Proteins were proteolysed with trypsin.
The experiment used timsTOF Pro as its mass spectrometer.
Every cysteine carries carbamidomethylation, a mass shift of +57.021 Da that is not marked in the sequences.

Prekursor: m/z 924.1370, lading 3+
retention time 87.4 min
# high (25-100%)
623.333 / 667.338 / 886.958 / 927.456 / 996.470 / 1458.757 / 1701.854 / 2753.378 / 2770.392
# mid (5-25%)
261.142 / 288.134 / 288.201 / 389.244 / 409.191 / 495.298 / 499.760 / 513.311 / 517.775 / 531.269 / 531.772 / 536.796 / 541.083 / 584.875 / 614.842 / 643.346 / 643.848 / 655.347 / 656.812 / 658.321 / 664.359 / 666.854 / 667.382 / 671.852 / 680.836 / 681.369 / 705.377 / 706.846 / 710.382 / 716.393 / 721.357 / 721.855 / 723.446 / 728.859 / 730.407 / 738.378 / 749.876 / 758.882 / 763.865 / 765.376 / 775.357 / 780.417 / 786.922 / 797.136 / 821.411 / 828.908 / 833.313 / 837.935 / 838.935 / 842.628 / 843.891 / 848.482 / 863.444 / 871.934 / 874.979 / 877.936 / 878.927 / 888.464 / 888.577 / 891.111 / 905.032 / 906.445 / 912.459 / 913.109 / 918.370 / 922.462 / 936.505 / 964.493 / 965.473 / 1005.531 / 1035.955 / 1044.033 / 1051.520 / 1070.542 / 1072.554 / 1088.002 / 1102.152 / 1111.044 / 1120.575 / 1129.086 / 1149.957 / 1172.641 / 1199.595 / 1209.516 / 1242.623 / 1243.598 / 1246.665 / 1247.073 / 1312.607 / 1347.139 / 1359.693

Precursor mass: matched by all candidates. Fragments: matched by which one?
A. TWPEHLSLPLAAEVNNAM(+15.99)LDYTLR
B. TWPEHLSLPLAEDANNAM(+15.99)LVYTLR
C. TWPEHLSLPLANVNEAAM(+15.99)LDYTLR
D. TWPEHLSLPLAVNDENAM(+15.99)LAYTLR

It is C, TWPEHLSLPLANVNEAAM(+15.99)LDYTLR. Matched b and y ions: 13 for A, 7 for B, 19 for C and 10 for D.

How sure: very high
Ions assigned: 288.134 b2, 288.201 y2, 389.244 y3, 499.760 y8 2+, 531.269 b9 2+, 623.333 b11 2+, 656.812 y11 2+, 667.338 y5, 671.852 b12-NH3 2+, 780.417 y6, 786.922 b14 2+, 877.936 b16-H2O 2+, 886.958 b16 2+, 922.462 b17 2+, 927.456 y7, 964.493 b8, 1005.531 y9-CH4SO, 1044.033 b19-NH3 2+, 1051.520 y9-H2O, 1120.575 y20-NH3 2+, 1129.086 y20 2+, 1312.607 y11, 1359.693 b12, 1458.757 b13, 1701.854 b15